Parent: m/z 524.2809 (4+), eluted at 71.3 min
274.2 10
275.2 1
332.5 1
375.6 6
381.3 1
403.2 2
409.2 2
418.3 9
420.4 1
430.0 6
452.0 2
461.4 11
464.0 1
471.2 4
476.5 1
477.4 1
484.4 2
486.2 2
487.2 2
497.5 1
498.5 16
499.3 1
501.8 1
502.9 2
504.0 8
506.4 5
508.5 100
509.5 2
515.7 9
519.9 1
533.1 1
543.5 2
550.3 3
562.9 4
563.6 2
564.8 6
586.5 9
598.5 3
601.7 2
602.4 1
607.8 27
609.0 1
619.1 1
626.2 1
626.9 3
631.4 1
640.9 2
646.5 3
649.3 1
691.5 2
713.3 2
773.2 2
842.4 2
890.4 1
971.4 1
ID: [TMT6plex]-TAVK[TMT6plex]HEQEYM[Oxidation]EVR (prob. 0.99)
Modified residues: a TMT 6/10/11-plex tag on the N-terminus, a TMT 6/10/11-plex tag on K4 and oxidation on M10; Chemical formula: C85[13C]8H150N22[15N]2O28S; Calculated mass: 2093.0981 Da; Error: -1.7 ppm; Matched intensity: 34%; Cleavage: one end was not made by the enzyme; Stretches of unproven order: T1-K4, M10-E11, V12-R13
Peak annotations:
- 607.8: b11+++
- 498.5: b5++
- 461.4: b8+++
- 274.2: y2
- 418.3: b7+++
- 515.7: b9+++
- 430.0: b4++
- 562.9: b6++
- 626.9: b7++
- 842.4: y6
- 691.5: b8++
- 713.3: y5

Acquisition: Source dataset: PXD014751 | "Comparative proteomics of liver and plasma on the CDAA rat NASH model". This sample is of Rattus norvegicus origin. Digestion protease: trypsin. Recorded with CID fragmentation (instrument: Orbitrap Fusion Lumos). Fragment tolerance: 0.5 m/z.